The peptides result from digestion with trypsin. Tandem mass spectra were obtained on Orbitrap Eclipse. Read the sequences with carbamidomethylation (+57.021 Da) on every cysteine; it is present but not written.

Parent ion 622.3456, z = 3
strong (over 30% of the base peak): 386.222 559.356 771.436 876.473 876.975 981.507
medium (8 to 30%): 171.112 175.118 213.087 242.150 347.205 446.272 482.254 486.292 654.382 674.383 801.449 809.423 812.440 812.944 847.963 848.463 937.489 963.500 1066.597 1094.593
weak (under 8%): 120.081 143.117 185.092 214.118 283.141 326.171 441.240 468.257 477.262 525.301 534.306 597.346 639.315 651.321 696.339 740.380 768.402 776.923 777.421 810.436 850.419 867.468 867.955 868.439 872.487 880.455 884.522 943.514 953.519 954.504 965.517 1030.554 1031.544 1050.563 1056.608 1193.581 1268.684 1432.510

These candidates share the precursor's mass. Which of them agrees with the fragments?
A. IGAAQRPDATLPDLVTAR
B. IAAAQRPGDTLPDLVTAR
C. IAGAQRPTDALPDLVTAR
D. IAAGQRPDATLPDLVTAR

(A)
b and y ion matches: 23 for A, 13 for B, 18 for C and 19 for D.

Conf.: 0.99
Marked peaks: y7 = 771.436 | y17 2+ isotope = 876.975 | y17 2+ = 876.473 | y5 = 559.356 | b10 = 981.507 | y7 2+ = 386.222 | y16 2+ isotope = 848.463 | y6 = 674.383 | b11 = 1094.593 | y16 2+ = 847.963 | y15 2+ isotope = 812.944 | b10-H2O = 963.500 | b2 = 171.112 | a11 = 1066.597 | internal-PD = 213.087 | b10-H2O 2+ = 482.254 | y15 2+ = 812.440 | y3 = 347.205 | y1 = 175.118 | y4 = 446.272 | b3 = 242.150 | b8 = 809.423 | internal-LPD = 326.171 | y14 2+ isotope = 777.421 | y12 = 1268.684 | y10 = 1056.608 | y8 = 884.522 | a10 = 953.519 | y14 2+ = 776.923 | y14-NH3 2+ = 768.402 | internal-PD-CO = 185.092 | y17-H2O 2+ = 867.468 | b9 = 880.455 | b5 = 441.240 | b16 2+ = 810.436 | y17-NH3 2+ = 867.955 | b6 = 597.346 | a2 = 143.117